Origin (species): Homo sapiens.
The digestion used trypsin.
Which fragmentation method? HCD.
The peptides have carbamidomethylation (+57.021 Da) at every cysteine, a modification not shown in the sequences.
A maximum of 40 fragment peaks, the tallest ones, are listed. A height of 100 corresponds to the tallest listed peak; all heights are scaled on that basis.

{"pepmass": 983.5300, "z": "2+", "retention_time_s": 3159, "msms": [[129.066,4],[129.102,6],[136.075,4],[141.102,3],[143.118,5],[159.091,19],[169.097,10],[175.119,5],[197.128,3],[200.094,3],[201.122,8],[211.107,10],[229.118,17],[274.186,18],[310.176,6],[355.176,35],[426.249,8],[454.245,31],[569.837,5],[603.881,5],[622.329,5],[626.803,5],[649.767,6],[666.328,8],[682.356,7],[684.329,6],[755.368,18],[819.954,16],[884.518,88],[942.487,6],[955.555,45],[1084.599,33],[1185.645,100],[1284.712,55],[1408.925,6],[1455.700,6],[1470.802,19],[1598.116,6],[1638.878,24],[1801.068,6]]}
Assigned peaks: {"y1 +R": 175.119, "y2 +V": 274.186, "y8": 884.518, "y9 +A": 955.555, "y10 +E": 1084.599, "y11 +T": 1185.645, "y12 +V": 1284.712, "y13 +W": 1470.802, "y15 +PA": 1638.878, "y15^2": 819.954, "b2 +(+42.01)-SV": 229.118, "b6": 682.356, "b2-H2O": 211.107, "b3-H2O": 310.176, "a2": 201.122, "internal PA-CO": 141.102, "internal PA": 169.097, "internal VP": 197.128, "internal PAW": 355.176, "internal VPAW": 454.245, "internal PAWVTE": 684.329, "imm. W": 159.091}
Candidates, best first:
* (+42.01)-SVVPAWVTEAPVATLEVR: confident
Modified residues: acetylation on the N-terminus
Precursor error: -5.9 ppm
Share of listed intensity explained: 83%
Bond coverage: 10 of 17
Measured neutral mass: 1965.045 Da